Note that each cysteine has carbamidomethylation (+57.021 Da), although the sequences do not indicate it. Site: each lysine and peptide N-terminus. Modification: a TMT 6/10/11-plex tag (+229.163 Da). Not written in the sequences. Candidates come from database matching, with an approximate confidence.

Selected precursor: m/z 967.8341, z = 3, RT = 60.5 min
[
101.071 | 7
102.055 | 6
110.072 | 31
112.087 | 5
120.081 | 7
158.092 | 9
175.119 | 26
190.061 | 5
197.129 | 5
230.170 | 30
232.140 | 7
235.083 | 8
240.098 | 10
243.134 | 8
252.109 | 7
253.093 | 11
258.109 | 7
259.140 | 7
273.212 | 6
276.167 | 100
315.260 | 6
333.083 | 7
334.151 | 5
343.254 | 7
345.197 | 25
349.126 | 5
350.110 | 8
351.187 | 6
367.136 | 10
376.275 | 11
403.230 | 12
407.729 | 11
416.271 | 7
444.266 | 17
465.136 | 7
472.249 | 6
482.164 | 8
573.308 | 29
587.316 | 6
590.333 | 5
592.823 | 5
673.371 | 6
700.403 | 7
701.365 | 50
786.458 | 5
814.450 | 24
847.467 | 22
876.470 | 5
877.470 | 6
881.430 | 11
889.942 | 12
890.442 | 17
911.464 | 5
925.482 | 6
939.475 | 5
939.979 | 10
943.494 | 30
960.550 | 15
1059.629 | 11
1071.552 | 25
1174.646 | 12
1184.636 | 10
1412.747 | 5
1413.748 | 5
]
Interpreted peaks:
175.119 y1
276.167 y2
911.464 y7
345.197 b1
444.266 b2
573.308 b3
701.365 b4
814.450 b5
943.494 b6
1071.552 b7
1184.636 b8
1412.747 b10
889.942 b13²⁺
939.475 b14²⁺
158.092 y1-NH3
259.140 y2-NH3
587.316 y5-CH4SO
700.403 y6-CH4SO
847.467 y7-CH4SO
960.550 y8-CH4SO
1174.646 y10-CH4SO
925.482 b6-H2O
881.430 b13-NH3²⁺
416.271 a2
673.371 a4
786.458 a5
240.098 int. EQ-H2O
243.134 int. LE
252.109 int. NH
253.093 int. HD
258.109 int. EQ
367.136 int. DNH
482.164 int. DNHD
101.071 Imm-Q
102.055 Imm-E
110.072 Imm-H
112.087 Imm-R-NH3
120.081 Imm-F
230.170 cleaved tag
890.442 b13²⁺ isotope
939.979 b14²⁺ isotope
1413.748 b10 isotope
Best hit: DVEQLEQLIDNHDVIFLLM[+15.9949]DTR
Match confidence: 99%
Modified residues: oxidation on M19
Chemical formula: C124[13C]4H206N31[15N]O42S
Precursor error: +0.4 ppm
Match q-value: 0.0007
Protein match: Ubiquitin-like modifier-activating enzyme ATG7 (Atg7, Q9D906)
Taxon: Mus musculus
Stretches of unproven order: I9-D10, N11-D13, F16-D20

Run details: The analysed material came from Mus musculus. The digesting enzyme was trypsin. Acquisition: HCD on Q Exactive.